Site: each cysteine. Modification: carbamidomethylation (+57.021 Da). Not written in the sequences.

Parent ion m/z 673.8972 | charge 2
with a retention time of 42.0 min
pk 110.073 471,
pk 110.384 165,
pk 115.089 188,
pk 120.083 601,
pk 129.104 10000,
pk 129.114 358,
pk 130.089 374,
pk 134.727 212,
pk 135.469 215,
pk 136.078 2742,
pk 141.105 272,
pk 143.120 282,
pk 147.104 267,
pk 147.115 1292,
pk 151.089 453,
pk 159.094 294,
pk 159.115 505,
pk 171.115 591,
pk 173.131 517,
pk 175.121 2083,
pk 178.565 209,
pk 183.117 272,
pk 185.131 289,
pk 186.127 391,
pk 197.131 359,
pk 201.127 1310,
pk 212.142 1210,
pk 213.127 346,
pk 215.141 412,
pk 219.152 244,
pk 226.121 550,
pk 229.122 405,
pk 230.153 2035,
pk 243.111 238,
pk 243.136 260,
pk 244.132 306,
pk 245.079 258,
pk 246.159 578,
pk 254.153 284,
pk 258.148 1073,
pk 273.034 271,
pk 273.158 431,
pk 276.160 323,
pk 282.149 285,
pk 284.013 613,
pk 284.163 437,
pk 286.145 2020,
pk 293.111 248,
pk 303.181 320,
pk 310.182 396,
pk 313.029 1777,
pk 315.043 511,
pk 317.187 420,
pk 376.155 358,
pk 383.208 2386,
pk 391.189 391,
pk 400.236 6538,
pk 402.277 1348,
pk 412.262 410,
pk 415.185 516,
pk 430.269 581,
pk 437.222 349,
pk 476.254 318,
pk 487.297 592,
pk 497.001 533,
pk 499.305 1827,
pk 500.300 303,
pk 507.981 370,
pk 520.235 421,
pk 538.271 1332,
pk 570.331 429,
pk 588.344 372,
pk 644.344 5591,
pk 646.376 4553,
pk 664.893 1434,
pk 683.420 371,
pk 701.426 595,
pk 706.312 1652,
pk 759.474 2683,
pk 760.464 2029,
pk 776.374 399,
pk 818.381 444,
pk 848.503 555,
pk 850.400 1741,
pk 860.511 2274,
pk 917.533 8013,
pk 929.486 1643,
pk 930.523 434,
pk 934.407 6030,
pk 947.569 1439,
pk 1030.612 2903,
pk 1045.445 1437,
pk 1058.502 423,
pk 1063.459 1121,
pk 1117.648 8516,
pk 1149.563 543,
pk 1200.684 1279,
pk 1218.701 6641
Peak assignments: y1+ +R (175.121); y2+ +Q (303.181); y3+ +P (400.236); y4+ +V (499.305); y5+ +F (646.376); y7+ +TL (860.511); y8+ +G (917.533); y9+ +L (1030.612); y10+ +S (1117.648); y11+ +T (1218.701); b2+ +KT (230.153); b3+ +S (317.187); b4+ +L (430.269); b5+ +G (487.297); b6+ +T (588.344); b7+ +L (701.426); b8+ +F (848.503); b9+ +V (947.569); y3-NH3+ (383.208); y11-H2O+ (1200.684); b2-H2O+ (212.142); b2-NH3+ (213.127); b4-H2O+ (412.262); b6-H2O+ (570.331); b7-H2O+ (683.420); a4+ (402.277); parent-H2O++ (664.893); internal-LG-CO (143.120); internal-LG (171.115); internal-SL-CO (173.131); internal-SL-H2O (183.117); internal-VP (197.131); internal-SL (201.127); internal-TL (215.141); internal-PQ (226.121); internal-SLG (258.148); immonium F (120.083); immonium R (129.114)
Best match: KTSLGTLFVPQR [99%]
Mods: none
Precursor error: +6.0 ppm
Share of listed intensity explained: 53%
Backbone bonds with an ion: 11 of 11
Organism: Homo sapiens
Precursor neutral mass: 1345.780 Da
Residues whose order the peaks leave open: none

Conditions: The specimen is from Homo sapiens. Acquired with HCD fragmentation.